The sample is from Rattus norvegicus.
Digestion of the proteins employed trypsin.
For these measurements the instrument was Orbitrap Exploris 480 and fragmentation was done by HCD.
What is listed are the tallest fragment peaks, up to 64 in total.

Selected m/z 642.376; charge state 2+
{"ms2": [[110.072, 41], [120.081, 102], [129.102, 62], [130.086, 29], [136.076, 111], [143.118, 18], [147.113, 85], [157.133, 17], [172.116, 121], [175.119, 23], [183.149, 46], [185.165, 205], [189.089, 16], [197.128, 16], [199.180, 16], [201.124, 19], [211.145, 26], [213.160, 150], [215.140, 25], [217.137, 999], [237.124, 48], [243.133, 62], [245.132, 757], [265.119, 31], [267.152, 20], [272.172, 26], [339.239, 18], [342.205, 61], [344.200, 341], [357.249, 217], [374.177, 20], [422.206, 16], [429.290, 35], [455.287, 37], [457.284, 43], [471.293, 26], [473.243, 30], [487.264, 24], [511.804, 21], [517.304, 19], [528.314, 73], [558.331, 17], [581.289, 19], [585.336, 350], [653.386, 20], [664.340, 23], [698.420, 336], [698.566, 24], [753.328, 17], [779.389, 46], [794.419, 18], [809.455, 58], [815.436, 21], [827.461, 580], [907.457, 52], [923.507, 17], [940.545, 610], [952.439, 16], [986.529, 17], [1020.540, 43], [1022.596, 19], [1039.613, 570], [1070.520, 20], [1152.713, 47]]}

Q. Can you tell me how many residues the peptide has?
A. Length: 12 residues.

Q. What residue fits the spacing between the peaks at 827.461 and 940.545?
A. Here the gap is 113.084, a match for leucine or isoleucine (L/I) with its residue mass of 113.084.

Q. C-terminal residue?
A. The residue is lysine (K).

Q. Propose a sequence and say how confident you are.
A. MIVIELGGNPLK
How sure: 99%

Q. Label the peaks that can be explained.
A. 129.10 -> y1-H2O | 130.09 -> y1-NH3 | 147.11 -> y1 | 183.15 -> int PL-CO | 185.17 -> int IV-CO | 211.15 -> int PL | 213.16 -> int IV | 215.14 -> int IE-CO | 217.14 -> a2 | 243.13 -> int IE | 245.13 -> b2 | 339.24 -> y3-H2O | 342.21 -> int VIE | 344.20 -> b3 | 357.25 -> y3 | 429.29 -> a4 | 455.29 -> int IVIE | 457.28 -> b4 | 471.29 -> y4 | 528.31 -> y5 | 585.34 -> y6 | 698.42 -> y7 | 809.46 -> y8-H2O | 827.46 -> y8 | 940.55 -> y9 | 1022.60 -> y10-NH3 | 1039.61 -> y10